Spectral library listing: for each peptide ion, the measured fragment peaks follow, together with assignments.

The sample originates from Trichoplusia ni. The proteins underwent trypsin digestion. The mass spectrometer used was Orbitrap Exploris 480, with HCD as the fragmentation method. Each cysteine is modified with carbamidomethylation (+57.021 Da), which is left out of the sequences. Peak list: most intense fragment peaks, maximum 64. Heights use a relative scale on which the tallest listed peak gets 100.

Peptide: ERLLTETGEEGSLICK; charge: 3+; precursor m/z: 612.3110
120.081	100
129.102	65 y1-H2O
130.086	67 y1-NH3
133.044	15 C(cam) immonium
133.625	14
136.076	58
147.113	79 y1
159.076	30
167.081	31
173.129	32
185.092	62
187.072	40
189.087	23
201.123	18
224.102	15
262.140	45
272.107	14
276.135	19
289.133	19 y2-H2O
295.218	16
307.143	96 y2
315.184	31
336.686	26
353.938	18
381.697	13
385.858	13
420.228	44 y3
512.321	32 b4
533.310	15 y4
539.270	15
545.293	18
564.769	17
572.965	51
578.963	18
600.645	30
620.343	15 y5
621.349	17
629.359	22
655.345	18
672.367	21
677.364	67 y6
742.412	64 b6
766.892	31
767.389	43
796.419	17
806.411	52 y7
809.418	22
843.457	24 b7
850.434	18
870.462	16
900.482	62 b8
992.471	20 y9
1029.521	41 b9
1110.555	17
1161.602	21
1379.977	16
1532.768	16 y14-NH3
ID confidence: 0.99

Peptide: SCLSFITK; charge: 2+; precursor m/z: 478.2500
120.081	18 F immonium
129.102	24 y1-H2O
131.081	25
147.113	26 y1
192.598	8
196.006	12
213.033	30
215.005	10
215.139	13 int IT
220.075	32 a2
230.150	14 y2-H2O
233.164	10 int FI-CO
235.107	13 int SF
246.127	12
248.070	73 b2
248.160	64 y2
261.160	9 int FI
270.145	16
323.800	12
328.981	10
330.180	45 int LSF-H2O
331.495	9
348.192	32 int LSF
361.244	28 y3
397.902	9
464.421	10
508.316	17 y4
595.346	95 y5
633.581	10
699.258	10
708.427	100 y6
868.452	11 y7
903.135	15
ID confidence: 0.99

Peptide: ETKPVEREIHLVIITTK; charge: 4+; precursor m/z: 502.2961
129.102	75 y1-H2O
130.086	21 y1-NH3
140.071	6
147.113	25 y1
185.092	8
185.164	14 int LV-CO
199.181	5 int II-CO
203.102	6 a2
213.160	8 int LV
215.139	3 int IT
227.175	5 int II
230.149	9 y2-H2O
248.160	19 y2
349.208	27 y3
391.884	14
401.215	19
407.218	3 b10 3+
417.235	7
431.232	10
438.910	9
444.282	3 y4-H2O
462.292	24 y4
462.601	12
463.301	5 int IHLV
471.932	7
472.268	8
476.248	8 b8-H2O 2+
487.773	8
495.282	4
497.794	20 p-H2O 4+
498.044	15 p-NH3 4+
509.627	4
518.793	10
523.312	3
532.790	13 b9-H2O 2+
537.307	10 b5-H2O
541.795	4 b9 2+
545.805	3
549.997	19 y14 3+
551.823	3
575.376	43 y5
587.321	38
592.315	4
592.812	4
593.032	3
593.851	5
596.327	9
601.319	100 b10-H2O 2+
610.324	21 b10 2+
643.863	12
652.871	4
657.861	35 b11-H2O 2+
666.865	9 b11 2+
674.444	24 y6
693.398	4
707.395	30 b12-H2O 2+
716.400	7 b12 2+
724.399	6 int PVEREI
763.938	9 b13-H2O 2+
787.529	7 y7
824.491	8 y14 2+
861.455	8
1036.578	4
1064.572	8 b9-H2O
ID confidence: 0.99